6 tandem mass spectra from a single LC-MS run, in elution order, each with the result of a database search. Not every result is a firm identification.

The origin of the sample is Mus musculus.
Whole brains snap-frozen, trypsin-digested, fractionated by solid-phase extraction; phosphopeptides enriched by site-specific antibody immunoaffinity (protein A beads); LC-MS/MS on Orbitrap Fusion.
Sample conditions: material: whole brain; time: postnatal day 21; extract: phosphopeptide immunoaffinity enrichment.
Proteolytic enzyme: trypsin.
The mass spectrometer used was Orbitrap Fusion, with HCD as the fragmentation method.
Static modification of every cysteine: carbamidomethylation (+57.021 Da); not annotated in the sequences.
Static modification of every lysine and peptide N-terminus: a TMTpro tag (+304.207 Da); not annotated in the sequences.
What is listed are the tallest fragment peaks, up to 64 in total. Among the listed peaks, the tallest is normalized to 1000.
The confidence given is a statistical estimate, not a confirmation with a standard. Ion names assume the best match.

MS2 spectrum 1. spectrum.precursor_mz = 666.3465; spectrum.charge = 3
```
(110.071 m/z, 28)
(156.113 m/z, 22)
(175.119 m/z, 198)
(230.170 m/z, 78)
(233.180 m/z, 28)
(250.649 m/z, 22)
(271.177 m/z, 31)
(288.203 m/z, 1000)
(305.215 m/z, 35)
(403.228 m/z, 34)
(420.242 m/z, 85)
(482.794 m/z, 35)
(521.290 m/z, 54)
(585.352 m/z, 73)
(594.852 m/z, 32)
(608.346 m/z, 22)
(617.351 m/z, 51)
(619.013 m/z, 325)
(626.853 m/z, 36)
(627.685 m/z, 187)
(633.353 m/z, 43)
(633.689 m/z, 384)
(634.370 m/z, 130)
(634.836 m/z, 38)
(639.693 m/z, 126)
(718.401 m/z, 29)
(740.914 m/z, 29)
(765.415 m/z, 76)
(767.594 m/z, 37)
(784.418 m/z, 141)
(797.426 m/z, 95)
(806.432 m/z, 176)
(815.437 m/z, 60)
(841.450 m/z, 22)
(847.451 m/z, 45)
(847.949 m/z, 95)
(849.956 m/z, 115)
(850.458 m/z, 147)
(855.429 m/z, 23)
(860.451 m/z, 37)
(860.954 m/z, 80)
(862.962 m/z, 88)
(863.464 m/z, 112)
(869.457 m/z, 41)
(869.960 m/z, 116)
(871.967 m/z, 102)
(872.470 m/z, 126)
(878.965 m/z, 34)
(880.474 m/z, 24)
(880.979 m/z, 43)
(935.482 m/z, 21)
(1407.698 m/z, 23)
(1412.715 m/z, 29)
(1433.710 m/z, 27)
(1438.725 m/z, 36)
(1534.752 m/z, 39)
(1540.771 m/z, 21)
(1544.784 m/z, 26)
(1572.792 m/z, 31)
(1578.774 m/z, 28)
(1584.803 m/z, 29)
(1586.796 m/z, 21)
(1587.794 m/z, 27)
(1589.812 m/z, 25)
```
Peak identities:
175.119,y1
288.203,y2
403.228,y3
482.794,y5^2+
420.242,b1
521.290,b2
634.370,b3
765.415,b4
271.177,y2-17
633.353,y8-98^2+
935.482,b6-98
806.432,b9-98^2+
633.689,parent-98^3+
305.215,whole tag
Peptide candidates: {"DTLMTS[Phospho]KEDIR": "65%", "DTLMT[Phospho]SKEDIR": "35%"}

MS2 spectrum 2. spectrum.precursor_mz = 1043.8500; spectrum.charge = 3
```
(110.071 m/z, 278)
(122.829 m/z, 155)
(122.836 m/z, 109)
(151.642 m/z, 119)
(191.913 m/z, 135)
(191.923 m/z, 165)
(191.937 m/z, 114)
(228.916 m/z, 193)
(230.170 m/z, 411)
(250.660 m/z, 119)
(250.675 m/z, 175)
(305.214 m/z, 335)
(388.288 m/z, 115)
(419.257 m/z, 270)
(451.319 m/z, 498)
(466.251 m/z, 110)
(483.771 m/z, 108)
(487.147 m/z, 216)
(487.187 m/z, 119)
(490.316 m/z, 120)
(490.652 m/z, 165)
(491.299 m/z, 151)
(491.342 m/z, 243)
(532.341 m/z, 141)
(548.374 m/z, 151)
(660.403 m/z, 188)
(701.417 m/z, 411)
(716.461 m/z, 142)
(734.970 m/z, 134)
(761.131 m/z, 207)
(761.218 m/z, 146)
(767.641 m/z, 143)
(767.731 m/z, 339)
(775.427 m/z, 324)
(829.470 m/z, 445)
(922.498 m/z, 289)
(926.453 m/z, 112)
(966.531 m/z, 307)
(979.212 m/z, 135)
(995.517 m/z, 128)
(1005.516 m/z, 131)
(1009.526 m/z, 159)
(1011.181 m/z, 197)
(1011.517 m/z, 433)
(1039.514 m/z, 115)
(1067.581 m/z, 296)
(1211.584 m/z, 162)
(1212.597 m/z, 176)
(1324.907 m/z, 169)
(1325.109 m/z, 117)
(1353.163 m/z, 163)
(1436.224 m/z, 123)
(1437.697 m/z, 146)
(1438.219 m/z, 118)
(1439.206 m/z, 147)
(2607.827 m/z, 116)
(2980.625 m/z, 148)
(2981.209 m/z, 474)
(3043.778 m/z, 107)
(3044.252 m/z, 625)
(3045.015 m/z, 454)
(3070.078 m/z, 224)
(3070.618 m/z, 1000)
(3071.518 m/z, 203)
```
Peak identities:
451.319,y1
701.417,y3
829.470,y4
966.531,y5
483.771,y5^2+
1067.581,y6
419.257,b1
532.341,b2
660.403,b3
775.427,b4
922.498,b5
1009.526,b6
1211.584,b8
1011.181,parent-98^3+
110.071,imm(H)
305.214,whole tag
1011.517,parent-98^3+ M+1
1212.597,b8 M+1
Peptide candidates: {"NIQDFSSDS[Phospho]NEQVTLTHQSYK": "45%", "NIQDFSSDSNEQVT[Phospho]LTHQSYK": "35%", "anything else": "20%"}

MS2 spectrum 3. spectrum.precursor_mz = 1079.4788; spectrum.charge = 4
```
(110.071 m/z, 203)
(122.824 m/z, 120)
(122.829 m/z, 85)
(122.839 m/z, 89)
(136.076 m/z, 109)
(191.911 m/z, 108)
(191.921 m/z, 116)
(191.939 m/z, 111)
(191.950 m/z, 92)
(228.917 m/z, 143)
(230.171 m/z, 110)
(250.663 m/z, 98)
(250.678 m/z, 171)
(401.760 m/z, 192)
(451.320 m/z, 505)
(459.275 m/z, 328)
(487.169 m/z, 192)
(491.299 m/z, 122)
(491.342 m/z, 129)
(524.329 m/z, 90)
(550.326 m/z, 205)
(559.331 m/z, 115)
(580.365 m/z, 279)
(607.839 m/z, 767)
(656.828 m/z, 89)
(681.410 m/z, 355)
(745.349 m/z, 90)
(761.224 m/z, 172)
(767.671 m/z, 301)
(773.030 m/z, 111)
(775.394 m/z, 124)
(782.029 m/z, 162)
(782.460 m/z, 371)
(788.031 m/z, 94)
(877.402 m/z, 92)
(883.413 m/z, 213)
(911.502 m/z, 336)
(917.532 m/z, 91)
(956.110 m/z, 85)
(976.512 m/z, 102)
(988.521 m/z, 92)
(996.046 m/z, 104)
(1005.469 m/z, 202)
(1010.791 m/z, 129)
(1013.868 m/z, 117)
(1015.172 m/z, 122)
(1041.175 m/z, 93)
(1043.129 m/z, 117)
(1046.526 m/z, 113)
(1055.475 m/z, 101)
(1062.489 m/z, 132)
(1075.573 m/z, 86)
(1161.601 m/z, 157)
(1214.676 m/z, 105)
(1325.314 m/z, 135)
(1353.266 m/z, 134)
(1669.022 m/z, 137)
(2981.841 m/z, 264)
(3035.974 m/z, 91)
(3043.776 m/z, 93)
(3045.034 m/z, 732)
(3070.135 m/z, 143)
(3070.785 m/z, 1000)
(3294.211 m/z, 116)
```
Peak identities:
451.320,y1
580.365,y2
681.410,y3
782.460,y4
911.502,y5
1161.601,y7
401.760,b4^2+
917.532,b5
459.275,b5^2+
559.331,b7^2+
550.326,b7-18^2+
1214.676,b8-17
607.839,b8-17^2+
775.394,b11-17^2+
1005.469,b15-17^2+
1062.489,b17-17^2+
110.071,imm(H)
136.076,imm(Y)
Peptide candidates: {"RLLDDISNGYDDTEDGGHTLGDCS[Phospho]YSYETTEK": "30%", "RLLDDISNGYDDTEDGGHT[Phospho]LGDCSYSYETTEK": "20%", "RLLDDISNGYDDT[Phospho]EDGGHTLGDCSYSYETTEK": "15%", "RLLDDISNGY[Phospho]DDTEDGGHTLGDCSYSYETTEK": "10%", "anything else": "25%"}

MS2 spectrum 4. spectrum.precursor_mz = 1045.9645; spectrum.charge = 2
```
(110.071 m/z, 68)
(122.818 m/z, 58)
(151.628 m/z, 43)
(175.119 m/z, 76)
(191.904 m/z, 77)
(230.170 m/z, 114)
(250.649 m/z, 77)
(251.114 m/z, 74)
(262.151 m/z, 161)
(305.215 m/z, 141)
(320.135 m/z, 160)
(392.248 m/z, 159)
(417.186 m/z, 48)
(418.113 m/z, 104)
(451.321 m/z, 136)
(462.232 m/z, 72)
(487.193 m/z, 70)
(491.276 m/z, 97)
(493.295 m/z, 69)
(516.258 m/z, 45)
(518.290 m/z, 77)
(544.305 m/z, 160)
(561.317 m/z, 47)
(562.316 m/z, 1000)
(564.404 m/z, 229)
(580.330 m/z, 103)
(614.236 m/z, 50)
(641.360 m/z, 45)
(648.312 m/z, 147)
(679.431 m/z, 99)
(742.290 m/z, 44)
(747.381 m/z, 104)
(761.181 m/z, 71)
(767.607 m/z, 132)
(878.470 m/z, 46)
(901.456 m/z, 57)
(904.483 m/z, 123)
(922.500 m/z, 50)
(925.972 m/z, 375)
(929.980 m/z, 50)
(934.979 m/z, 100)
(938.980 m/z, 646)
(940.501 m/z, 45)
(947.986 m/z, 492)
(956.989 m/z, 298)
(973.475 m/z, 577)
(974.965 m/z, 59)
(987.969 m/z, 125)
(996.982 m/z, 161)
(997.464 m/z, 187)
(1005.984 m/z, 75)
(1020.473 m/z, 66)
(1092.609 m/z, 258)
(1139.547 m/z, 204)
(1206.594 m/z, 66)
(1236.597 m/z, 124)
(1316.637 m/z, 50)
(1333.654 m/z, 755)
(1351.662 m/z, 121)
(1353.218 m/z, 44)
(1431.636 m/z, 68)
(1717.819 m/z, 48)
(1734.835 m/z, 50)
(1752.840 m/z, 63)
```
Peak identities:
175.119,y1
262.151,y2
462.232,y4
648.312,y5
747.381,y6
973.475,y8
1431.636,y12
392.248,b1
493.295,b2
1139.547,y10-98
1236.597,y11-98
1333.654,y12-98
562.316,b3-98
1020.473,b7-98
996.982,parent-98^2+
305.215,whole tag
Peptide candidates: {"STS[Phospho]PPPS[Phospho]PEVWAESR": "99%"}
Precursor error: +2.9 ppm | Share of listed intensity explained: 41% | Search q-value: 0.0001

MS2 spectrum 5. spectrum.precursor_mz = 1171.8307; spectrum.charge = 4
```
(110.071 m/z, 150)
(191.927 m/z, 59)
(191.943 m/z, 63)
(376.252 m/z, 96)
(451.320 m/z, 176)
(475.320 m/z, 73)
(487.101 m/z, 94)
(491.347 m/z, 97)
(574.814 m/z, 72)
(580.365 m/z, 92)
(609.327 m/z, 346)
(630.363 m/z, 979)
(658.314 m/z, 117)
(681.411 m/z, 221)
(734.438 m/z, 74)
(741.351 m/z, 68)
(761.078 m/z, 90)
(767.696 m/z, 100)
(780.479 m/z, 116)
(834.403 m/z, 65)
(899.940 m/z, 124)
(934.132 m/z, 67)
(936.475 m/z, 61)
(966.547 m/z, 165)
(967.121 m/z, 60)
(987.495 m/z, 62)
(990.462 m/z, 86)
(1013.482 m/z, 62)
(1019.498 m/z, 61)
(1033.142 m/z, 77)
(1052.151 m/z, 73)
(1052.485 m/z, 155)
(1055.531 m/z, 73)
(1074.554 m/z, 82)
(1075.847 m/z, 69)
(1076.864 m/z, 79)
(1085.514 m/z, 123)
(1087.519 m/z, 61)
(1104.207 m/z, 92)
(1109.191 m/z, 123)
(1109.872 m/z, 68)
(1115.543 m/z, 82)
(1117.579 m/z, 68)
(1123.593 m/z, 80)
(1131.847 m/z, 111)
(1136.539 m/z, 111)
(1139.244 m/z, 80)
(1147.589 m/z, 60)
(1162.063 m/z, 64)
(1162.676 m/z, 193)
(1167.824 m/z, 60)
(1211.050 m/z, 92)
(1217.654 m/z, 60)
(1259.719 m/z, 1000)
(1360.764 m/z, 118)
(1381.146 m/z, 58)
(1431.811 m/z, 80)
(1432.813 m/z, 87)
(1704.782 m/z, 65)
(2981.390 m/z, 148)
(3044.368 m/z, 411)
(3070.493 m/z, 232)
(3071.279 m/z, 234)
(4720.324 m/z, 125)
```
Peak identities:
451.320,y1
580.365,y2
681.411,y3
780.479,y4
966.547,y6
1259.719,y9
630.363,y9^2+
1360.764,y10
1431.811,y11
376.252,b1
475.320,b2
734.438,b5
574.814,b8^2+
658.314,b9^2+
899.940,b13^2+
1211.050,b19^2+
1033.142,b25^3+
1052.151,b26^3+
1217.654,b9-98
609.327,b9-98^2+
741.351,b11-18^2+
1013.482,b16-18^2+
1162.063,b19-98^2+
1704.782,b29-17^2+
110.071,imm(H)
1052.485,b26^3+ M+1
1432.813,y11 M+1
Peptide candidates: {"AVTSAEERS[Phospho]PSWISASM[Oxidation]TEPLEHAEGVATPPVGEVTEK": "90%"}
Precursor error: +0.5 ppm | Share of listed intensity explained: 56% | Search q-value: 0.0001

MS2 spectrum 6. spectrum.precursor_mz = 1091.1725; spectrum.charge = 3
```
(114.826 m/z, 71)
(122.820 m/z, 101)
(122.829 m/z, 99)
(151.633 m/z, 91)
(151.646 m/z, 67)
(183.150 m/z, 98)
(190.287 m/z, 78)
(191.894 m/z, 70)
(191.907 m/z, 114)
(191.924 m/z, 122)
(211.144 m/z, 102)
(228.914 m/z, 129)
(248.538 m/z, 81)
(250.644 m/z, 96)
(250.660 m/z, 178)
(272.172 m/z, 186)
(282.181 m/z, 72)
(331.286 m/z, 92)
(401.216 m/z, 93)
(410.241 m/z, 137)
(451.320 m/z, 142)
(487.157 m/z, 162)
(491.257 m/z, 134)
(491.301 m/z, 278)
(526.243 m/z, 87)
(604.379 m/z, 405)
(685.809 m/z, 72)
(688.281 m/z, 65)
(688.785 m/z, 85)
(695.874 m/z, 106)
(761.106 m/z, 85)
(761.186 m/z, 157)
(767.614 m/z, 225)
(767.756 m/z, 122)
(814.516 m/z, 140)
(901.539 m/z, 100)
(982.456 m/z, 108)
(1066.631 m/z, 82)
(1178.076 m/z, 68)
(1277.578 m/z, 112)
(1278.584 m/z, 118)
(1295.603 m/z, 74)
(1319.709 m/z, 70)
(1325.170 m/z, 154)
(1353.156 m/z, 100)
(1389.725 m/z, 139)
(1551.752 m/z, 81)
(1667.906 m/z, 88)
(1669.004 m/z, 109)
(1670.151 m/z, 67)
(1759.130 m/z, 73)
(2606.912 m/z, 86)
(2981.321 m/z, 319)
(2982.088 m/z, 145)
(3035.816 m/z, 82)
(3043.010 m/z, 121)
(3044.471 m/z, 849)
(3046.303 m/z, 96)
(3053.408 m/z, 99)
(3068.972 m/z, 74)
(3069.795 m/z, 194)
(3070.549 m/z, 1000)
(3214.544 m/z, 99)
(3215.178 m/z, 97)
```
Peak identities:
272.172,y2
401.216,y3
491.301,b1
604.379,b2
814.516,b4
901.539,b5
1389.725,b10
982.456,y10-98
688.281,y13-98^2+
688.785,y13-98^2+ M+1
Peptide candidates: {"WIPLSSDSQAPLAQPES[Phospho]PTAS[Phospho]AGDEPR": "45%", "WIPLSSDSQAPLAQPES[Phospho]PT[Phospho]ASAGDEPR": "35%", "anything else": "20%"}